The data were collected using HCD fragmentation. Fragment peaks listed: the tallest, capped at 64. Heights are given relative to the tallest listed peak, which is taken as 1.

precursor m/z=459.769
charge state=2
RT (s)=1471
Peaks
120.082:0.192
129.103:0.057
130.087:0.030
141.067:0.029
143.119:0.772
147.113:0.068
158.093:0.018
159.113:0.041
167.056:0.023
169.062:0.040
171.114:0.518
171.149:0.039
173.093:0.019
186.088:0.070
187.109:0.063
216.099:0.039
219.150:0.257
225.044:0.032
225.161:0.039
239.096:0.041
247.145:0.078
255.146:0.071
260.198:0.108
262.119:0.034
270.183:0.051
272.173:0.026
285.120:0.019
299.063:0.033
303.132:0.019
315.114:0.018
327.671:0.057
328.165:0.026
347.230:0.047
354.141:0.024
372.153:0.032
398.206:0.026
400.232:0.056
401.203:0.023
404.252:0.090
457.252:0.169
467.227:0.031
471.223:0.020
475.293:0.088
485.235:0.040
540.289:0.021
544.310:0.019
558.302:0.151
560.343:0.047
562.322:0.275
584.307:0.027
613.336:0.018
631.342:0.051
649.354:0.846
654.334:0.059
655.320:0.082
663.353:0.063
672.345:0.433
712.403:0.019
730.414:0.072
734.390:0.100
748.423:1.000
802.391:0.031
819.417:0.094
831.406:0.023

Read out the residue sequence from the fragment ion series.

Precursor (2+) at m/z 459.769: neutral mass 917.523 Da.

y ladder, read from the C-terminal end, beginning with water plus a proton (19.018):
y1 147.113: +128.095 = K
y2 260.198: +113.085 = L/I
y3 347.230: +87.032 = S
y4 404.252: +57.022 = G
y5 475.293: +71.041 = A
y6 562.322: +87.029 = S
y7 649.354: +87.032 = S
y8 748.423: +99.069 = V
From the final y ion to the whole peptide (MH+): 170.11 = a gap that fits A + V, or G + L/I (order open)

Reading the b ions from the N-terminus, with a proton (1.007) as the start:
b2 171.114: +170.107 = a gap that fits A + V, or G + L/I (order open)
b3 270.183: +99.069 = V

From these steps alone: [170.107]VSSAGSLK. L is written for L/I.

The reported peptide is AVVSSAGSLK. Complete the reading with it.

170.107 = AV (calculated 170.106)
Calculated mass 917.518 Da; observed 917.523 Da.

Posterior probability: 99%
Fragment matches:
- 129.103: y1-H2O
- 130.087: y1-NH3
- 143.119: a2
- 147.113: y1
- 159.113: int VS-CO
- 171.114: b2
- 187.109: int VS
- 216.099: int SAG
- 260.198: y2
- 270.183: b3
- 303.132: int SSAG
- 347.230: y3
- 404.252: y4
- 475.293: y5
- 544.310: y6-H2O
- 562.322: y6
- 631.342: y7-H2O
- 649.354: y7
- 730.414: y8-H2O
- 748.423: y8